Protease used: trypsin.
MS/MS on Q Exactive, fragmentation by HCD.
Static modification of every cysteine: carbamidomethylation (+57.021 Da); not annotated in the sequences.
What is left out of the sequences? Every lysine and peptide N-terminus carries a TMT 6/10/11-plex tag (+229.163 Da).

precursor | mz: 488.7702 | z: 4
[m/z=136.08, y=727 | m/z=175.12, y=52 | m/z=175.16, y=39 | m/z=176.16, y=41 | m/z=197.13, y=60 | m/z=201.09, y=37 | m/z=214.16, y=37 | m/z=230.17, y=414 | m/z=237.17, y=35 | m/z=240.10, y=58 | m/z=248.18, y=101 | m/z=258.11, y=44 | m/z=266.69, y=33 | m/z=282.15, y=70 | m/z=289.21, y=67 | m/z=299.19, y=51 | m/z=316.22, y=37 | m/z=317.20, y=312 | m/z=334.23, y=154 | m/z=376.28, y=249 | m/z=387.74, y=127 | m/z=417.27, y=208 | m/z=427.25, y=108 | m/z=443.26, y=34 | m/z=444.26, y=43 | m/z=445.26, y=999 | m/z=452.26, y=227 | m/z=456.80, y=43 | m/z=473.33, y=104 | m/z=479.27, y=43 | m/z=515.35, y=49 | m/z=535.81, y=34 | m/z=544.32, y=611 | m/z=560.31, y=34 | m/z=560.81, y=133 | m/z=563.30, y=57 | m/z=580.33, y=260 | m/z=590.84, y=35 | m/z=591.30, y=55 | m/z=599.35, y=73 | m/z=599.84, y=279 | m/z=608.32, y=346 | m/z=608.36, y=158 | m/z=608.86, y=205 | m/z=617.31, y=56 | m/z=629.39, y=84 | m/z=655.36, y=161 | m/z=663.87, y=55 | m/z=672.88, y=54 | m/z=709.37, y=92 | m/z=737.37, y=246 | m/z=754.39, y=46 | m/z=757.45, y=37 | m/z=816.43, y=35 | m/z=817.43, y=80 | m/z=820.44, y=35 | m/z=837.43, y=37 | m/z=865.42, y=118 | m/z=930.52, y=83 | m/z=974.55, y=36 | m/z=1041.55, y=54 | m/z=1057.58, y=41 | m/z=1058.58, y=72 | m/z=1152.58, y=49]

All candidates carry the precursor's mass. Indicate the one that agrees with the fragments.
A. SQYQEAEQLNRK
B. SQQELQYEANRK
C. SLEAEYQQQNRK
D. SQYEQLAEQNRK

Answer: D, SQYEQLAEQNRK. Matched b and y ions: 10 for A, 5 for B, 4 for C and 13 for D.

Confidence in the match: 99%
Labelled peaks: 376.28 [y1], 266.69 [y2²⁺], 387.74 [y4²⁺], 452.26 [y5²⁺], 974.55 [y6], 544.32 [y7²⁺], 608.36 [y8²⁺], 672.88 [y9²⁺], 317.20 [b1], 445.26 [b2], 608.32 [b3], 737.37 [b4], 865.42 [b5], 515.35 [y2-NH3], 629.39 [y3-NH3], 757.45 [y4-NH3], 443.26 [y5-H2O²⁺], 479.27 [y6-NH3²⁺], 535.81 [y7-NH3²⁺], 599.35 [y8-H2O²⁺], 599.84 [y8-NH3²⁺], 663.87 [y9-H2O²⁺], 427.25 [b2-H2O], 591.30 [b3-NH3], 289.21 [a1], 417.27 [a2], 580.33 [a3], 709.37 [a4], 837.43 [a5], 201.09 [AE internal], 240.10 [EQ-H2O internal], 258.11 [EQ internal], 136.08 [immonium Y], 230.17 [cleaved tag]